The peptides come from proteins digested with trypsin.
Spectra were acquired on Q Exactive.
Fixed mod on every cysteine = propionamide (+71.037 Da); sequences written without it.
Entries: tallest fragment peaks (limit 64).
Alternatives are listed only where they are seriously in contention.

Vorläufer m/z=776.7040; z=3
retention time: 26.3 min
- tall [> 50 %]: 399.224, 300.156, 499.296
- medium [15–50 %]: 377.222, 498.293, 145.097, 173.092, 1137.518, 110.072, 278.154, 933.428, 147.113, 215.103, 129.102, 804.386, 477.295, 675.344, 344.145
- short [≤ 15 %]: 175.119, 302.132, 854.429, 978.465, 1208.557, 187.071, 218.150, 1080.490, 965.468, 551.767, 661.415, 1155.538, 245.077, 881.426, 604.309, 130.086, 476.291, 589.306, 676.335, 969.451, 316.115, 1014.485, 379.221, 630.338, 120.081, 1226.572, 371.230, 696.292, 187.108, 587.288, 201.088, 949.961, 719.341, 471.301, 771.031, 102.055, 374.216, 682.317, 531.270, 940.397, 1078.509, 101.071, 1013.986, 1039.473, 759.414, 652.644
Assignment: TAEAGHEVGLHAWDHQGWQAK (99%)
Formula: C103H146N32O31
Bond coverage: 14 of 20
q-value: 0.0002
Order not shown by the fragments: T1-A2, V8-L10, H15-Q16, G17-Q19
Assignments: 147.113: y1, 218.150: y2, 589.306: y5, 854.429: y7, 969.451: y8, 1155.538: y9, 1226.572: y10, 682.317: y11++, 881.426: y15++, 949.961: y16++, 978.465: y17++, 1013.986: y18++, 1078.509: y19++, 719.341: y19+++, 173.092: b2, 302.132: b3, 696.292: b7, 965.468: b10, 551.767: b11++, 587.288: b12++, 129.102: y1-H2O, 130.086: y1-NH3, 1137.518: y9-H2O, 1208.557: y10-H2O, 145.097: a2, 771.031: precursor-NH3+++, 399.224: internal EVGL, 101.071: imm Q, 102.055: imm E, 110.072: imm H, 1014.485: y18++ 13C